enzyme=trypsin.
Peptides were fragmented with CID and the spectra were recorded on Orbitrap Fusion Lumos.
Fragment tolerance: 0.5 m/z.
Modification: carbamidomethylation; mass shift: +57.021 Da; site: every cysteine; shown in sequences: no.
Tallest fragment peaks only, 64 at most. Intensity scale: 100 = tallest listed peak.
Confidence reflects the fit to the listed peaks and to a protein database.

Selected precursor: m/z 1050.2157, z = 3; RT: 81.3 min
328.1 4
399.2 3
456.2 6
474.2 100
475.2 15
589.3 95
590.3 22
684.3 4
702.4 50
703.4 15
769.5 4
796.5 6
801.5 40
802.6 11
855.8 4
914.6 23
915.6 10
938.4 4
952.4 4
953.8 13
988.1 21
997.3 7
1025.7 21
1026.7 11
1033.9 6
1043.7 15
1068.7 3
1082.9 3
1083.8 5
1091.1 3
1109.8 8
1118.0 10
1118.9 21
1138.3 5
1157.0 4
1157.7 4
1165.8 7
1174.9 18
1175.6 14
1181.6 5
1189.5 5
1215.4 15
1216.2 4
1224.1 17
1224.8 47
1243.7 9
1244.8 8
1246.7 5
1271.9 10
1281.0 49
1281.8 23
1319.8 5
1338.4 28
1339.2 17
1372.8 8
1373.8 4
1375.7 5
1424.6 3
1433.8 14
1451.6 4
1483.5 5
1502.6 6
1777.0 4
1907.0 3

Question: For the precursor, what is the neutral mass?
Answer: From (m/z − 1.00728) × 3 we get 3147.625 Da.

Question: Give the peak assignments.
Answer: 474.2: y4, 589.3: y5, 702.4: y6, 801.5: y7, 914.6: y8, 1043.7: y9, 1243.7: y11, 1372.8: y12, 855.8: y15^2, 1091.1: y19^2, 1375.7: y24^2, 399.2: b4, 1083.8: b10, 1777.0: b16, 953.8: b17^2, 997.3: b18^2, 1118.0: b20^2, 1174.9: b21^2, 1224.1: b22^2, 1281.0: b23^2, 1338.4: b24^2, 456.2: y4-H2O, 684.3: y6-H2O, 1025.7: y9-H2O, 988.1: b18-H2O^2, 1165.8: b21-H2O^2, 1215.4: b22-H2O^2, 1271.9: b23-H2O^2, 475.2: y4 iso1, 590.3: y5 iso1, 703.4: y6 iso1, 802.6: y7 iso1, 915.6: y8 iso1, 1026.7: y9-H2O iso1, 1244.8: y11 iso1, 1373.8: y12 iso1

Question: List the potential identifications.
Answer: ALVDLQQTVDELNHSLESIELVLDPETK
Estimated probability: 99%